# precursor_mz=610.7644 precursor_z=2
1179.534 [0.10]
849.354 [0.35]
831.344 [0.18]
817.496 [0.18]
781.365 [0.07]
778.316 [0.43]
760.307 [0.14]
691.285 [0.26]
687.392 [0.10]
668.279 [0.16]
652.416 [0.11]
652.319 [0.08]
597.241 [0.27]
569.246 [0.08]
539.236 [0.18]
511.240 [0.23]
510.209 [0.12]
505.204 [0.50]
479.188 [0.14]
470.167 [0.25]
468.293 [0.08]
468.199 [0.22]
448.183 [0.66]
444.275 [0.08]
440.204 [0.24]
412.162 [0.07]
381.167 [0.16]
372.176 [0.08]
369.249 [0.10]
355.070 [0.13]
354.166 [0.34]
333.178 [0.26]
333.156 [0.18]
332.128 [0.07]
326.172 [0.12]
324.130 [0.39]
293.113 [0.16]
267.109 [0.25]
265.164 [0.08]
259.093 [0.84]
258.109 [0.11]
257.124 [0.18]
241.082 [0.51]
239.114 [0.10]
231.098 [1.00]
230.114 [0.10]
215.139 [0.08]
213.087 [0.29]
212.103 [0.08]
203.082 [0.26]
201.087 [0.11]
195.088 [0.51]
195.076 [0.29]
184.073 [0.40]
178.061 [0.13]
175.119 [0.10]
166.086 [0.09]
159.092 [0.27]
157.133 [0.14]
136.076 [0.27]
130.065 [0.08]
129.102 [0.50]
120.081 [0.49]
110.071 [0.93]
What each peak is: 110.071 = imm H, 136.076 = imm Y, 159.092 = imm W, 195.088 = internal GH, 231.098 = a2, 239.114 = internal HE-CO, 241.082 = b2-H2O, 259.093 = b2, 267.109 = internal HE, 293.113 = y2-H2O, 324.130 = internal GHE, 354.166 = b3-H2O, 372.176 = b3, 381.167 = internal WGH, 448.183 = y3, 468.199 = internal SWGH, 505.204 = y4, 510.209 = internal WGHE, 691.285 = y5, 760.307 = y6-H2O, 778.316 = y6, 831.344 = y7-H2O, 849.354 = y7
Proposed sequence: EELASWGHEY, 99%
Modified residues: none; Elemental formula: C55H73N13O19; Calculated monoisotopic mass: 1219.5146 Da; Matched intensity: 56%; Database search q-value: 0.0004; From protein: 26S proteasome non-ATPase regulatory subunit 2 (PSMD2, Q13200); Position in protein: 149-158; Protein's organism: Homo sapiens; Neutral mass: 1219.514 Da; Stretches of unproven order: H8-Y10

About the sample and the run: The sample was obtained from Homo sapiens. Conditions of this sample: material: lung tumor tissue; clinical group: non-small cell lung carcinoma; extract: MHC class I immunoprecipitation (W6/32), eluted peptides. No protease was added before measurement. Measured on orbitrap.